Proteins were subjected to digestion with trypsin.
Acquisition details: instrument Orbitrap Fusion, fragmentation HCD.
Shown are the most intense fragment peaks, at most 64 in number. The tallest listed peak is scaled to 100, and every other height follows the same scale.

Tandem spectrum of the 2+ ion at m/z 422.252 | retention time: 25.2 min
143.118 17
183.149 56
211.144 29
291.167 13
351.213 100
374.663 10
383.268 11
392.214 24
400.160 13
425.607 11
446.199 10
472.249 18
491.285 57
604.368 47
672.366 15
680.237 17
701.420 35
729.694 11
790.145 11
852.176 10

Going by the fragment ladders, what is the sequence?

Neutral precursor mass: 842.489 Da, from m/z 422.252 at charge 2+.

y series | from C-terminus | start H2O + H+ (19.018):
y ion 291.167: +272.149 = an unresolved gap
y ion 392.214: +101.047 = T
y ion 491.285: +99.071 = V
y ion 604.368: +113.083 = L/I
y ion 701.420: +97.052 = P
The last y ion falls 142.08 short of MH+, which corresponds to tentatively A + A

Result: [142.08]PLVT[272.149], incomplete where a mass is shown. L is written for L/I.

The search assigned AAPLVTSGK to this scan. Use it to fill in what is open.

142.08: AA, 142.074 by calculation
272.149: SGK, 272.148 by calculation
Whole peptide: calculated 842.486 Da, measured 842.489.

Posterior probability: 99%
Assignments:
183.149,int(PL-28)
211.144,int(PL)
291.167,y3
351.213,y7(2+)
392.214,y4
491.285,y5
604.368,y6
701.420,y7